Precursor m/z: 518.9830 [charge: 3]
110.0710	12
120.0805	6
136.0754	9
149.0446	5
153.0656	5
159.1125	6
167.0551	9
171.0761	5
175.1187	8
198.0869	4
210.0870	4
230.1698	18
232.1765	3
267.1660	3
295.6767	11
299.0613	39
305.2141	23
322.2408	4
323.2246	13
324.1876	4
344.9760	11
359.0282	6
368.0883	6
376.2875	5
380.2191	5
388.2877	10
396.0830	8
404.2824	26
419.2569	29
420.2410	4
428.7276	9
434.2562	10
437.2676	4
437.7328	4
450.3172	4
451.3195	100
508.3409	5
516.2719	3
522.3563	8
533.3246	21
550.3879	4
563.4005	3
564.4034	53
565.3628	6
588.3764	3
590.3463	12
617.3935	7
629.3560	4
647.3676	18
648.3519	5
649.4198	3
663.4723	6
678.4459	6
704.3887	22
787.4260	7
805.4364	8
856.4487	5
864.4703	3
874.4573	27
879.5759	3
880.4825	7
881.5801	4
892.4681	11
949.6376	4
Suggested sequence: (tmtpro)-VEGGGTSVIK(tmtpro)
How sure: 99%
Also possible: -
Modifications: a TMTpro tag on the N-terminus and a TMTpro tag on K10
Calculated monoisotopic mass: 1553.9274 Da
Precursor error: -0.1 ppm
Backbone bonds with an ion: 9 of 9
Protein's organism: Mus musculus
Measured neutral mass: 1553.927 Da
Order not shown by the fragments: none
Peak assignments: cleaved tag (305.21), a1 (376.29), b1 (404.28), y1 (451.32), b2 (533.32), y2 (564.40), b3 (590.35), b4-H2O (629.36), b4 (647.37), y3 (663.47), b5 (704.39), b6-H2O (787.43), b6 (805.44), a7 (864.47), b7-H2O (874.46), b7 (892.47)

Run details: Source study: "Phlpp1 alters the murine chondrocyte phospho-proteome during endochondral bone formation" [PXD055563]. The material is from Mus musculus. The sample: material: chondrocytes; extract: total protein (unenriched); fraction: 05. The proteins were cleaved with trypsin. Mass spectrometer used: Orbitrap Fusion Lumos.